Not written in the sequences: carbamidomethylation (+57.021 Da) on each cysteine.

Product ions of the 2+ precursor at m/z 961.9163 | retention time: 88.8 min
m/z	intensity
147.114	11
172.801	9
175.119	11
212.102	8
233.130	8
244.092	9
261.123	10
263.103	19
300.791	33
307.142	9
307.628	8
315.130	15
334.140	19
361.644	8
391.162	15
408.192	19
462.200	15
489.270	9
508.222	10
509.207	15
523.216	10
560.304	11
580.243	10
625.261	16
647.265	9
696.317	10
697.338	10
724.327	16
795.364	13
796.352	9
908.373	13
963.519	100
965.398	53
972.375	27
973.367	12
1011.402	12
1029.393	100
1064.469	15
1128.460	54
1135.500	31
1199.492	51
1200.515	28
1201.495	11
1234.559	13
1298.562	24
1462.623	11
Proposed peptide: GAFDAYVAVGGGSTM[+15.9949]DTCK
Assignment confidence: 0.99
PTMs: oxidation on M15
Matched intensity: 58%
Bonds covered: 11 of 18
Source protein: Hydroxyacid-oxoacid transhydrogenase, mitochondrial (Adhfe1, Q4QQW3)
Protein positions: 129-147
Labelled peaks: {"147.114": "y1", "263.103": "int. FD", "307.142": "y2", "334.140": "int. AFD", "391.162": "b4", "408.192": "y3", "462.200": "b5", "523.216": "y4", "625.261": "b6", "724.327": "b7", "795.364": "b8", "908.373": "y9-CH4SO", "965.398": "y10-CH4SO", "972.375": "y9", "1011.402": "y10-H2O", "1029.393": "y10", "1064.469": "y11-CH4SO", "1128.460": "y11", "1135.500": "y12-CH4SO", "1199.492": "y12", "1298.562": "y13"}

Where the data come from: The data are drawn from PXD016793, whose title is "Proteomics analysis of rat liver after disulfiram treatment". The analysed material came from Rattus norvegicus. Experimental condition: strain: Sprague-Dawley; material: liver; treatment: disulfiram; dose: 100 mg/kg body weight; medium: standard diet; time: 12 weeks. The protein sample was treated with trypsin for digestion. Instrument used: Q Exactive. Fragmentation used: HCD.